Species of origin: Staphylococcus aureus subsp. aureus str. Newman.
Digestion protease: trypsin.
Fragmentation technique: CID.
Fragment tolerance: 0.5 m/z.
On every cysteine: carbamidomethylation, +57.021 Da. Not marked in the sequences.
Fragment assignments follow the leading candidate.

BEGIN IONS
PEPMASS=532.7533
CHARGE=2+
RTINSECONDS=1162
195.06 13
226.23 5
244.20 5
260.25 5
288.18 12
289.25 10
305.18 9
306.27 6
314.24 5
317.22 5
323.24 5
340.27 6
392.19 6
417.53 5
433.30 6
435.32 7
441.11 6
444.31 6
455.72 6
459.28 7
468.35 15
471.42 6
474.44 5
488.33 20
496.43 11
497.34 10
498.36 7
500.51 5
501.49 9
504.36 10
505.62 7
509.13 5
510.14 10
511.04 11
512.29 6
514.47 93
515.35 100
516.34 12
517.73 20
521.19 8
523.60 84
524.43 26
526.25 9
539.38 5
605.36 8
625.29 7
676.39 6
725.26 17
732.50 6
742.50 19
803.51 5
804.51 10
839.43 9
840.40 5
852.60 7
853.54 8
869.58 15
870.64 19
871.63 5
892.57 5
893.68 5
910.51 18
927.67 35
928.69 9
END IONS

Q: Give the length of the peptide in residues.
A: Its length is 9 residues.

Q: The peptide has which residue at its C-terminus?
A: K, that is, lysine.

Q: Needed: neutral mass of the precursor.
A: 1063.492 Da, the result of (m/z minus 1.00728) times 2.

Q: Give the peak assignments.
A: y2 +AK(+8.01) (226.23), y3 +N (340.27), y4 +W (526.25), y6 +SE (742.50), y7 +Q (870.64), y8 +G (927.67), b2 +HG (195.06), b5 +QSE (539.38), b7 +WN (839.43), b8 +A (910.51), y7-H2O (852.60), y7-NH3 (853.54), b3-H2O (305.18), b4-H2O (392.19), b5-H2O (521.19), b8-H2O (892.57), parent-H2O 2+ (523.60), b7 isotope (840.40), y7 isotope (871.63), y8 isotope (928.69)

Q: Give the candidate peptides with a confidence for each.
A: HGQSEWNAK(+8.01), probability 0.99

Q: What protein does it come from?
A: 2,3-bisphosphoglycerate-dependent phosphoglycerate mutase (gpmA, A6QJQ5), residues 9 to 17.

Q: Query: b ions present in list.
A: b2, b5, b7 and b8.

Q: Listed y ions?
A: y2, y3, y4, y6, y7 and y8.

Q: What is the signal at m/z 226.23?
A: The peak at m/z 226.23 is y2: the last 2 residues (AK), charge 1+.